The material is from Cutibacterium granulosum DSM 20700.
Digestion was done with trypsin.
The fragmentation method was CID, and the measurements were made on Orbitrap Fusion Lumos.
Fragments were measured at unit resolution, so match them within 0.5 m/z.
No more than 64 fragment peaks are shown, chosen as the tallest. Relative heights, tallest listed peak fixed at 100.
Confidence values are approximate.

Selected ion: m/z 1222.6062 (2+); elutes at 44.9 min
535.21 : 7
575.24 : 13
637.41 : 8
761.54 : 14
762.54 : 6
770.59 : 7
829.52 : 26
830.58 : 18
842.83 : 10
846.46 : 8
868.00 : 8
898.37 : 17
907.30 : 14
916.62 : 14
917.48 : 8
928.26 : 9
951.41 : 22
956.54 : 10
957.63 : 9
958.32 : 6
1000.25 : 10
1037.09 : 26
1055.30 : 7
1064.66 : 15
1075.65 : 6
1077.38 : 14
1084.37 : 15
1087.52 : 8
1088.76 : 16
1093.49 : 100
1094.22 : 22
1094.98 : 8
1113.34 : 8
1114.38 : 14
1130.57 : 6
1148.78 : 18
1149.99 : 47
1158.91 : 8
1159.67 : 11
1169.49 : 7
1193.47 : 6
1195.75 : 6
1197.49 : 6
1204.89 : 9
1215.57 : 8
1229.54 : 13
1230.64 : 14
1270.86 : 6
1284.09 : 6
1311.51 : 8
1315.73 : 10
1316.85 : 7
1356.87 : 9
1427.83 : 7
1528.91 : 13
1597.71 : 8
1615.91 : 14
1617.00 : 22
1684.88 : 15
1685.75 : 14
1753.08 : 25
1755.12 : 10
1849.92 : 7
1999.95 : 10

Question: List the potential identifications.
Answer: AGEDATFHSTLVGGALRGEEADIK
Est. probability: 99%

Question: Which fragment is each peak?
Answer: y5 at 575.24 | y7 at 761.54 | y7 isotope at 762.54 | b8 at 829.52 | b17^2+ at 842.83 | b9-18 at 898.37 | b9 at 916.62 | b20^2+ at 1000.25 | b22^2+ at 1093.49 | y21^2+ at 1094.22 | b11 at 1130.57 | b23^2+ or y22-18^2+ at 1149.99 | y12 at 1215.57 | b12 at 1229.54 | a14 at 1315.73 | y14 at 1427.83 | y15 at 1528.91 | y16 at 1615.91 | y17 at 1753.08

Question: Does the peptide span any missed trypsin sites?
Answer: 1; cleavage was missed after R17.

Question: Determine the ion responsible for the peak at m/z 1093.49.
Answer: The ion b22^2+ gives the peak at m/z 1093.49; it corresponds to the first 22 residues (AGEDATFHSTLVGGALRGEEAD), charge 2+.

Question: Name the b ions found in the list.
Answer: b8, b9, b11, b12, b17, b20 and b22.

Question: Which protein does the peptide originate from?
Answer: Trigger factor (tig, U1FFQ4), residues 208 to 231.